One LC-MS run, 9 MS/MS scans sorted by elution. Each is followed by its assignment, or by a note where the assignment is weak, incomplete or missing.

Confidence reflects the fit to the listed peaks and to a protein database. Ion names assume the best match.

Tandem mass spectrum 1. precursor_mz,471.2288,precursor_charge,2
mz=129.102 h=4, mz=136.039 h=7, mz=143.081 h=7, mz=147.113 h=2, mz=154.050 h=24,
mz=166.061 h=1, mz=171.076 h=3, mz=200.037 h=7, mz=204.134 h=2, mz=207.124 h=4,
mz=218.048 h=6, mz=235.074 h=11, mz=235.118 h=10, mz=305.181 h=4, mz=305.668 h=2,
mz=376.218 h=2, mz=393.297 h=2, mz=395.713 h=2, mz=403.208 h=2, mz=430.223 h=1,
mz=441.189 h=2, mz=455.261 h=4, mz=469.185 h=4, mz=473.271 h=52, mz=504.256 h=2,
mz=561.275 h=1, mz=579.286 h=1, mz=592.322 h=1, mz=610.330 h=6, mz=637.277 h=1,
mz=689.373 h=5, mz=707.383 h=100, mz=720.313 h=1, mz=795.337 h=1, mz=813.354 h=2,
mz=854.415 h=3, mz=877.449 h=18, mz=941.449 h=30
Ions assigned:
| m/z | ion |
|---|---|
| 129.102 | y1-H2O |
| 147.113 | y1 |
| 171.076 | b2-CH4SO |
| 204.134 | y2 |
| 207.124 | internal-PH-CO |
| 235.074 | b2 |
| 235.118 | internal-PH |
| 305.181 | y3 |
| 305.668 | y6(2+) |
| 376.218 | y4 |
| 403.208 | internal-PHPA |
| 441.189 | a4 |
| 455.261 | y5-H2O |
| 469.185 | b4 |
| 473.271 | y5 |
| 504.256 | internal-PHPAT |
| 561.275 | internal-PHPATG |
| 592.322 | y6-H2O |
| 610.330 | y6 |
| 637.277 | b6 |
| 689.373 | y7-H2O |
| 707.383 | y7 |
| 720.313 | b7-H2O |
| 795.337 | b8 |
| 854.415 | y8 |
| 941.449 | precursor |
Peptide call: SM(ox)PHPATGK
ID confidence: 0.99
Precursor error: -0.6 ppm
Bond coverage: 8 of 8
Residues the ladder does not order: none

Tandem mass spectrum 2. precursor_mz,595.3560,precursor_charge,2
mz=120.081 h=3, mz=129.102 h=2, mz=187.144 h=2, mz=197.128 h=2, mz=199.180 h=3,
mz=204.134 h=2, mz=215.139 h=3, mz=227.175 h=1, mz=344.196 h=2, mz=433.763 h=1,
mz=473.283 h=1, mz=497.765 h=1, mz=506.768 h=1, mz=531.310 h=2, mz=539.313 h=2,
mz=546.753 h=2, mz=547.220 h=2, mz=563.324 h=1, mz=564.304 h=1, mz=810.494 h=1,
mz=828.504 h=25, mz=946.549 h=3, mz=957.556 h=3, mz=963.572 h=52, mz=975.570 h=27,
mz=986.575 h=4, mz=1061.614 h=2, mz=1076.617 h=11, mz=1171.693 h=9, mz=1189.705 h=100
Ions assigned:
| m/z | ion |
|---|---|
| 120.081 | immonium F |
| 129.102 | y1-H2O |
| 187.144 | a2 |
| 197.128 | b2-H2O |
| 204.134 | y2 |
| 215.139 | b2 |
| 344.196 | b3-H2O |
| 810.494 | y8-H2O |
| 828.504 | y8 |
| 957.556 | y9-H2O |
| 975.570 | y9 |
| 986.575 | b9 |
| 1076.617 | y10 |
| 1189.705 | precursor |
Peptide call: ITFPVRSGKGK
ID confidence: 0.90
Precursor error: -0.4 ppm
Bond coverage: 4 of 10
Residues the ladder does not order: P4-K9, G10-K11

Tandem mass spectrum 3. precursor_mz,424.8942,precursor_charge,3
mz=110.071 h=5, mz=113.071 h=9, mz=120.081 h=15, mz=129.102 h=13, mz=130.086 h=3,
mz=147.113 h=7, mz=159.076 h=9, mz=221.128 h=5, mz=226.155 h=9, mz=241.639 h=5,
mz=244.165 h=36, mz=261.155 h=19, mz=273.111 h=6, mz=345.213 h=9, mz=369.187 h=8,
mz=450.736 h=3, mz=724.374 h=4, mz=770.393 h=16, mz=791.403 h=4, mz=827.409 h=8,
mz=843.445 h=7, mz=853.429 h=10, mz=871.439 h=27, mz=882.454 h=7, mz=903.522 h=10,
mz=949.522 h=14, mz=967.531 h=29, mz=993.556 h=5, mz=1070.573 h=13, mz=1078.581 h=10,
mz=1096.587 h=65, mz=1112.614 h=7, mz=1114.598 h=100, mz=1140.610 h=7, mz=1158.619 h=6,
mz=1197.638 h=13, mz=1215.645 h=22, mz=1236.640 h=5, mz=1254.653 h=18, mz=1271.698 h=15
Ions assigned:
| m/z | ion |
|---|---|
| 110.071 | immonium H |
| 120.081 | immonium F |
| 129.102 | y1-H2O |
| 130.086 | y1-NH3 |
| 147.113 | y1 |
| 159.076 | b2 |
| 226.155 | y2-H2O |
| 241.639 | y4(2+) |
| 244.165 | y2 |
| 345.213 | y3 |
| 791.403 | b7 |
| 949.522 | y8-H2O |
| 967.531 | y8 |
| 1096.587 | y9-H2O |
| 1114.598 | y9 |
| 1197.638 | y10-H2O |
| 1215.645 | y10 |
Peptide call: GTFSRELHTPK
ID confidence: 0.99
Precursor error: -1.1 ppm
Bond coverage: 7 of 10
Residues the ladder does not order: S4-L7

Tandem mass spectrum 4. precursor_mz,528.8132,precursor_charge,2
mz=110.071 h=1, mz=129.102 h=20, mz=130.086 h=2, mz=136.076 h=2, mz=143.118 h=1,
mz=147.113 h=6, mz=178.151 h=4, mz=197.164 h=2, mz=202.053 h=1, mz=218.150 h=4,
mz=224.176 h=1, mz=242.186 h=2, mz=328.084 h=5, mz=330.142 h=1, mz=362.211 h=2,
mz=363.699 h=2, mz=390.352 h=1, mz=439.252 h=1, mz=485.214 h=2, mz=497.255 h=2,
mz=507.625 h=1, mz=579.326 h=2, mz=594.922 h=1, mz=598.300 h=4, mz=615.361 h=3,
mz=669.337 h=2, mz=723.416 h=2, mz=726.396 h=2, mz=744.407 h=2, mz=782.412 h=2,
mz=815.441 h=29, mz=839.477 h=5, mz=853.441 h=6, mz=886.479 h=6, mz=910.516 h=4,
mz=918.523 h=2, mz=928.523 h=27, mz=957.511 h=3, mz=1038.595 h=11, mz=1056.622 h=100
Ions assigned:
| m/z | ion |
|---|---|
| 110.071 | immonium H |
| 129.102 | y1-H2O |
| 130.086 | y1-NH3 |
| 147.113 | y1 |
| 218.150 | y2 |
| 224.176 | b2-H2O |
| 242.186 | b2 |
| 363.699 | b6(2+) |
| 485.214 | internal-AEHF |
| 579.326 | b5 |
| 615.361 | y5 |
| 726.396 | b6 |
| 744.407 | y6 |
| 815.441 | y7 |
| 839.477 | b7 |
| 910.516 | b8 |
| 928.523 | y8 |
| 1056.622 | precursor |
Peptide call: KLAEHFLAK
ID confidence: 0.99
Precursor error: -0.9 ppm
Bond coverage: 8 of 8
Residues the ladder does not order: none

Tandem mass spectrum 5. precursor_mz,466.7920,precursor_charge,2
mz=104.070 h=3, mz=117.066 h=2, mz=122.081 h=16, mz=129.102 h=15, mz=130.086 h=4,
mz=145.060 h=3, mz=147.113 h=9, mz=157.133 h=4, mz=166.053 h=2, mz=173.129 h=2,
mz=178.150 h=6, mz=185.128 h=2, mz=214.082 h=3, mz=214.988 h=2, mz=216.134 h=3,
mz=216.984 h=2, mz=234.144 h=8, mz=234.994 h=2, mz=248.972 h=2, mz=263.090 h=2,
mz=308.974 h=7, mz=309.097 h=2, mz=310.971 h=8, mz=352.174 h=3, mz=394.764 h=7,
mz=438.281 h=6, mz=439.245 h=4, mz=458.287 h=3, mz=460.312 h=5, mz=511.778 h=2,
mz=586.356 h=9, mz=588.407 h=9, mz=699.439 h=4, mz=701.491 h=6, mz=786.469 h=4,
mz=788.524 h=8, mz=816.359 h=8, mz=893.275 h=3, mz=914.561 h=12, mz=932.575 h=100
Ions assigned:
| m/z | ion |
|---|---|
| 117.066 | a2 |
| 129.102 | y1-H2O |
| 130.086 | y1-NH3 |
| 145.060 | b2 |
| 147.113 | y1 |
| 214.082 | b3-H2O |
| 216.134 | y2-H2O |
| 234.144 | y2 |
| 394.764 | y7(2+) |
| 438.281 | y8(2+) |
| 460.312 | y4 |
| 586.356 | b6 |
| 588.407 | y5 |
| 699.439 | b7 |
| 701.491 | y6 |
| 786.469 | b8 |
| 788.524 | y7 |
| 932.575 | precursor |
Peptide call: GSSLKILSK
ID confidence: 0.99
Precursor error: -0.8 ppm
Bond coverage: 8 of 8
Residues the ladder does not order: none

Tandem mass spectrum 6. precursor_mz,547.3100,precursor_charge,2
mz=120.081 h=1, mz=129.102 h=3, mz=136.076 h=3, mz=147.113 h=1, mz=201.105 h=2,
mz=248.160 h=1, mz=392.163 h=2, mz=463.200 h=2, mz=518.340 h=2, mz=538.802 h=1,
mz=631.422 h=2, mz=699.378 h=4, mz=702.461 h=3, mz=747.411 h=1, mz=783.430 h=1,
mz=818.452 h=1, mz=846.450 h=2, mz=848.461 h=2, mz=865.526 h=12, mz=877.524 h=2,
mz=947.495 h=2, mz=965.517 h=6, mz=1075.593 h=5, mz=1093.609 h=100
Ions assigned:
| m/z | ion |
|---|---|
| 120.081 | immonium F |
| 129.102 | y1-H2O |
| 147.113 | y1 |
| 248.160 | y2 |
| 538.802 | precursor-NH3(2+) |
| 699.378 | b6 |
| 818.452 | a7 |
| 846.450 | b7 |
| 947.495 | b8 |
| 965.517 | y8 |
| 1093.609 | precursor |
Peptide call: KTLPQMFTK
ID confidence: 0.60
Runners-up: RWVAVSFTK 0.30
Another sequence also explains some of the peaks.

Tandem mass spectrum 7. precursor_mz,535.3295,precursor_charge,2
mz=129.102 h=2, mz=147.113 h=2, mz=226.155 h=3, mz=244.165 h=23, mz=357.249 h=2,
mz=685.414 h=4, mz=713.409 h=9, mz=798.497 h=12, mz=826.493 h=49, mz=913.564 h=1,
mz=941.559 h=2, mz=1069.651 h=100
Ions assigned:
| m/z | ion |
|---|---|
| 129.102 | a2 |
| 147.113 | y1 |
| 226.155 | y2-H2O |
| 244.165 | y2 |
| 357.249 | y3 |
| 685.414 | a7 |
| 713.409 | b7 |
| 798.497 | a8 |
| 826.493 | b8 |
| 913.564 | y8 |
| 1069.651 | precursor |
Peptide call: GVFRGPVLPK
ID confidence: 0.90
Precursor error: +0.0 ppm
Bond coverage: 4 of 9
Residues the ladder does not order: G1-V2, F3-V7

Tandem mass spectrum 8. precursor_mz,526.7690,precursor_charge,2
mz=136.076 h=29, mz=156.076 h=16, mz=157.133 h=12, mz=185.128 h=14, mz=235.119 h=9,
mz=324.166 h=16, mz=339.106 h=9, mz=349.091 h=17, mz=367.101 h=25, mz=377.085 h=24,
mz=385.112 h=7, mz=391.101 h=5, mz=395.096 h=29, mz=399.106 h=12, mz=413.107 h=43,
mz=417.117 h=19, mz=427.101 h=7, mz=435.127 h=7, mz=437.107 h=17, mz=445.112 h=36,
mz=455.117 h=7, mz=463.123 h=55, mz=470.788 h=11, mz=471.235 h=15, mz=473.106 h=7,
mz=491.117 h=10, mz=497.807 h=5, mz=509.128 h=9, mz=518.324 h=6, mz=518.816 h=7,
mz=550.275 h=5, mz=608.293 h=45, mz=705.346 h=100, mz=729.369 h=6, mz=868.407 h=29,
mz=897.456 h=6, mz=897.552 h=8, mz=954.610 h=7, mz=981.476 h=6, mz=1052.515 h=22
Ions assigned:
| m/z | ion |
|---|---|
| 136.076 | immonium Y |
| 156.076 | y1 |
| 157.133 | a2 |
| 185.128 | b2 |
| 235.119 | internal-PH |
| 324.166 | y3 |
| 471.235 | y4 |
| 550.275 | internal-PHFPA |
| 608.293 | y5 |
| 705.346 | y6 |
| 729.369 | b6 |
| 868.407 | y7 |
| 897.456 | b8 |
Peptide call: ALYPHFPAH
ID confidence: 0.99
Precursor error: -0.5 ppm
Bond coverage: 6 of 8
Residues the ladder does not order: A1-L2, P7-A8

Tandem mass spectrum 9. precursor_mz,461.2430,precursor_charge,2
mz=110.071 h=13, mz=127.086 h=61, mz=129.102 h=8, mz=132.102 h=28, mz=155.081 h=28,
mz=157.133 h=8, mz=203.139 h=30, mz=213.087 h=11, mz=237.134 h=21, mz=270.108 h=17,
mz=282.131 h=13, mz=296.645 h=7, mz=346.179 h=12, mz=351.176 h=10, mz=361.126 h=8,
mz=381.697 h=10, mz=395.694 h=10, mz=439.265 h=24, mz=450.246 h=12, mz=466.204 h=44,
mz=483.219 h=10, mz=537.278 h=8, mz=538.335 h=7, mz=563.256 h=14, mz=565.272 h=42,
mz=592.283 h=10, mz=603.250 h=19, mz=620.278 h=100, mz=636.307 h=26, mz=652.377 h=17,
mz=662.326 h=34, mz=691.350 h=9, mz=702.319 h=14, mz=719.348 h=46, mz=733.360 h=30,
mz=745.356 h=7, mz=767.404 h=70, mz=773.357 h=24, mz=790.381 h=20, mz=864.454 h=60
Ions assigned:
| m/z | ion |
|---|---|
| 110.071 | immonium H |
| 127.086 | a2 |
| 132.102 | y1 |
| 155.081 | b2 |
| 203.139 | y2 |
| 213.087 | internal-PD |
| 237.134 | internal-VH |
| 270.108 | b3 |
| 351.176 | internal-NVH |
| 395.694 | b8(2+) |
| 439.265 | y4 |
| 450.246 | internal-NVHV |
| 466.204 | internal-DNVH |
| 483.219 | b5 |
| 538.335 | y5 |
| 563.256 | internal-PDNVH |
| 592.283 | a6 |
| 603.250 | b6-NH3 |
| 620.278 | b6 |
| 652.377 | y6 |
| 662.326 | internal-PDNVHV |
| 691.350 | a7 |
| 702.319 | b7-NH3 |
| 719.348 | b7 |
| 767.404 | y7 |
| 773.357 | b8-NH3 |
| 790.381 | b8 |
| 864.454 | y8 |
Peptide call: GPDNVHVAL
ID confidence: 0.99
Precursor error: -0.1 ppm
Bond coverage: 8 of 8
Residues the ladder does not order: none

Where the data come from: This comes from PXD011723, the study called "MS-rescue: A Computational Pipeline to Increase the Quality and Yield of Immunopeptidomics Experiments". Species: Homo sapiens. Immunopeptidomics of the Jurkat T-cell leukemia line, in which HLA class I peptides were isolated after cell lysis with different detergents at concentrations above or below their critical micelle concentration. The data serve to test a computational pipeline that refines peptide-spectrum assignment using the HLA allele binding specificities of the cell line. Recorded for this sample: strain: Jurkat; material: cells; health: T-cell acute lymphoblastic leukemia; treatment: lysis with sodium deoxycholate; dose: 0.25% (w/v); extract: HLA class I immunoprecipitation (W6/32); fraction: pooled even fractions. The peptides under study were measured in the absence of a protease digestion step. What were the spectra measured on? Orbitrap Fusion Lumos.